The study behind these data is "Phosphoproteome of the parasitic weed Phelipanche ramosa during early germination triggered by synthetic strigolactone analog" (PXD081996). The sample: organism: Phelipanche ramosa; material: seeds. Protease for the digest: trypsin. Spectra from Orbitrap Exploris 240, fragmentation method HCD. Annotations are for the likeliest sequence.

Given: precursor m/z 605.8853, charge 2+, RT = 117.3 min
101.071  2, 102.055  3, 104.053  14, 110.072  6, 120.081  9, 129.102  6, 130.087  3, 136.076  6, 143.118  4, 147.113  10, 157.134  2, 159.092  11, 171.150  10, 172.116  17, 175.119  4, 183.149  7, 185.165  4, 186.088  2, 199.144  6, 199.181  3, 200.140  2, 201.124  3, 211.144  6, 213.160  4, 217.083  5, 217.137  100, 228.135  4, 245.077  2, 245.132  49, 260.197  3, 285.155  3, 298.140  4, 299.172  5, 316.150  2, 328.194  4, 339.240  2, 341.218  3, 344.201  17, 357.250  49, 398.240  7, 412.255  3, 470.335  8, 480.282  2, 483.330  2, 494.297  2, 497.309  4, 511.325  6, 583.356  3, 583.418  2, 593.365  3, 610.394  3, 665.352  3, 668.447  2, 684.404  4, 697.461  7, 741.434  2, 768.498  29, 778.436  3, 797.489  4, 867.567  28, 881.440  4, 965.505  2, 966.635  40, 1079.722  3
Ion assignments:
| m/z | ion |
|---|---|
| 217.137 | a(2) |
| 357.250 | y(3) |
| 245.132 | b(2) |
| 966.635 | y(9) |
| 768.498 | y(7) |
| 867.567 | y(8) |
| 344.201 | b(3) |
| 104.053 | imm M |
| 147.113 | y(1) |
| 171.150 | int(VV-CO) |
| 470.335 | y(4) |
| 183.149 | int(LP-CO) |
| 697.461 | y(6) |
| 398.240 | int(VANL) |
| 129.102 | y(1)-H2O |
| 211.144 | int(LP) |
| 199.144 | int(VV) |
| 299.172 | int(ANL) |
| 228.135 | int(NL) |
| 213.160 | int(IV) |
| 185.165 | int(IV-CO) |
| 260.197 | y(2) |
| 130.087 | y(1)-NH3 |
| 341.218 | int(NLL) |
| 412.255 | int(ANLL) |
| 285.155 | int(VAN) |
| 1079.722 | y(10) |
| 741.434 | b(7) |
| 339.240 | y(3)-H2O |
| 583.418 | y(5) |
| 186.088 | int(AN) |
| 200.140 | int(NL-CO) |
Ranking:
1) MIVVANLLPLK, 99%
PTMs: none | Formula: C57H103N13O13S | Monoisotopic mass: 1209.7519 Da | Precursor mass error: +3.4 ppm | Explained intensity: 77% | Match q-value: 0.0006 | Neutral mass: 1209.756 Da | Stretches of unproven order: none